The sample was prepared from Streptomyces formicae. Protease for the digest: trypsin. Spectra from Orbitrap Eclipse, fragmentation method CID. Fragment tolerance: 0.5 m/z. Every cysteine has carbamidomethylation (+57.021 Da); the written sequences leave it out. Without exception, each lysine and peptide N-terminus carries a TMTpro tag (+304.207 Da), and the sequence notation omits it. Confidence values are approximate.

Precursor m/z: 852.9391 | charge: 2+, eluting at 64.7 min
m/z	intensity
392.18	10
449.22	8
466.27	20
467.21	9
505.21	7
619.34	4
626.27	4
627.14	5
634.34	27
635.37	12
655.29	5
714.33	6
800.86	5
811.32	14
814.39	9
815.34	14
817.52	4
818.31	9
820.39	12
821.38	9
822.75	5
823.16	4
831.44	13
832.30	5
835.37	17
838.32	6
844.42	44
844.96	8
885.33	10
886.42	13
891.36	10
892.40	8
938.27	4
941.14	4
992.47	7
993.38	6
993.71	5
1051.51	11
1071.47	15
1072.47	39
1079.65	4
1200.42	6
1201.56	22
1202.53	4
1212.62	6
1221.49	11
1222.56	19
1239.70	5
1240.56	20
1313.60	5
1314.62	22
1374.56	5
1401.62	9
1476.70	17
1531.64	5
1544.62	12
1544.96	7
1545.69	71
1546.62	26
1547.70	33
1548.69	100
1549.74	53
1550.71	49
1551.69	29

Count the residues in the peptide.
Number of residues: 12.

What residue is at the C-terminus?
R = arginine.

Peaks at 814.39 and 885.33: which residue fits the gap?
A residue mass of 71.04, that of alanine (A), matches the observed gap of 70.94.

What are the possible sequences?
SLEWATSCPPPR
Confidence in the match: 99%
Other possibilities: none close

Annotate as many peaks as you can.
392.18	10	b(1)
449.22	8	y(4)-NH3
466.27	20	y(4)
467.21	9	unassigned
505.21	7	b(2)
619.34	4	unassigned
626.27	4	y(5)
627.14	5	unassigned
634.34	27	b(3)
635.37	12	b(3)+i
655.29	5	unassigned
714.33	6	unassigned
800.86	5	unassigned
811.32	14	unassigned
814.39	9	y(7)
815.34	14	unassigned
817.52	4	unassigned
818.31	9	unassigned
820.39	12	b(4)
821.38	9	unassigned
822.75	5	unassigned
823.16	4	unassigned
831.44	13	unassigned
832.30	5	unassigned
835.37	17	unassigned
838.32	6	unassigned
844.42	44	unassigned
844.96	8	unassigned
885.33	10	y(8)
886.42	13	unassigned
891.36	10	b(5)
892.40	8	unassigned
938.27	4	unassigned
941.14	4	unassigned
992.47	7	b(6)
993.38	6	unassigned
993.71	5	unassigned
1051.51	11	a(7)
1071.47	15	y(9)
1072.47	39	unassigned
1079.65	4	b(7)
1200.42	6	y(10)
1201.56	22	unassigned
1202.53	4	unassigned
1212.62	6	unassigned
1221.49	11	b(8)-H2O
1222.56	19	unassigned
1239.70	5	b(8)
1240.56	20	unassigned
1313.60	5	y(11)
1314.62	22	unassigned
1374.56	5	unassigned
1401.62	9	unassigned
1476.70	17	unassigned
1531.64	5	unassigned
1544.62	12	unassigned
1544.96	7	unassigned
1545.69	71	unassigned
1546.62	26	unassigned
1547.70	33	unassigned
1548.69	100	unassigned
1549.74	53	unassigned
1550.71	49	unassigned
1551.69	29	unassigned

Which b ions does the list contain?
b1, b2, b3, b4, b5, b6, b7 and b8.

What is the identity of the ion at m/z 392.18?
The identity of the m/z 392.18 peak is b(1): the first residue (S), charge 1+.

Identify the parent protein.
Cytochrome c oxidase subunit 1 (KY5_1642, A0A291Q4G9), residues 525 to 536; number of other genes with the same peptide: 2.

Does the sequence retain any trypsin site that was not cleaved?
Zero missed sites.